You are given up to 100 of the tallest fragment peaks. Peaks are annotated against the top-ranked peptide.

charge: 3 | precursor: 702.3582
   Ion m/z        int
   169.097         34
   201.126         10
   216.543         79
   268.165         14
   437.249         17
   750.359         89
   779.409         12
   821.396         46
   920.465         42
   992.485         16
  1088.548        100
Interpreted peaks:
750.359,y6
821.396,y7 +A
920.465,y8 +V
1088.548,y10 +PA
201.126,b2 +IS
437.249,b4 +VH
779.409,b7 +IND
169.097,internal PA
268.165,internal PAV
Candidate: ISVHINDTHPAVAPAEFMR (prob. 90%)
Theoretical neutral mass: 2104.0524 Da | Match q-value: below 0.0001 | From protein: Alpha-1,4 glucan phosphorylase (IGS65_001035, A0AAX1K3M9) | Residues: 305-323 | Protein's organism: Streptococcus mutans | Observed mass: 2104.053 Da | Order taken from the database: I1-S2, V3-H4, I5-D7, T8-H9, P10-A11, P14-R19

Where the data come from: Biological source: Streptococcus mutans serotype C. Streptococcus mutans wild type and deletion mutants of sortase A and the 4'-phosphopantetheinyl transferase Sfp were compared. These runs are the proteomes of cytoplasmic membrane preparations from each strain. The design tests how the gene deletions change the membrane proteome. The sample: material: cytoplasmic membrane; medium: Terleckyj defined medium; genotype: sfp deletion. Peptides were produced with trypsin as the protease. The measurements were made on Q Exactive HF.